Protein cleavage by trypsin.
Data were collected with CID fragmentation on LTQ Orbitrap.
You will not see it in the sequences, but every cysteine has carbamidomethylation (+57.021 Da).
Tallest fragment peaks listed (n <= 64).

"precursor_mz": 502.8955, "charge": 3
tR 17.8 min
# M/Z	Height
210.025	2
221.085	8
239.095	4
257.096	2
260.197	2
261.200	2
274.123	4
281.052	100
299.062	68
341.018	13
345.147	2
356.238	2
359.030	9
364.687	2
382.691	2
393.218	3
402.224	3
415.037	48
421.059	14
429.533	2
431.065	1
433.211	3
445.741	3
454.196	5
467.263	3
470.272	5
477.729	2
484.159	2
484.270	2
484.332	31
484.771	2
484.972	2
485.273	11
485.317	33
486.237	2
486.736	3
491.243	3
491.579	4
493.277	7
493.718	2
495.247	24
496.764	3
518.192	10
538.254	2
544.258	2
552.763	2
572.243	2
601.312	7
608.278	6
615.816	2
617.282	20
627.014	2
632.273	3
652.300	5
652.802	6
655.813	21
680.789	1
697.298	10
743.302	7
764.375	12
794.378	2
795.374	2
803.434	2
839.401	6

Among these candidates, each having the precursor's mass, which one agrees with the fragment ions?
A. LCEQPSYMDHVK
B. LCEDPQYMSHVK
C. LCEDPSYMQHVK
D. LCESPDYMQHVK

Option B: LCEDPQYMSHVK. Compare the matched b and y ions: 5 for A, 12 for B, 7 for C and 5 for D.

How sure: near certain, 99%
Matched peaks:
m/z 495.247: y8(2+)
m/z 617.282: y10(2+)
m/z 764.375: y6
m/z 518.192: b4
m/z 697.298: y11(2+)
m/z 743.302: b6
m/z 601.312: y5
m/z 608.278: y10-18(2+)
m/z 470.272: y4
m/z 274.123: b2
m/z 486.736: y8-17(2+)
m/z 552.763: y9(2+)
m/z 486.237: y8-18(2+)
m/z 382.691: y6(2+)
m/z 680.789: b11(2+)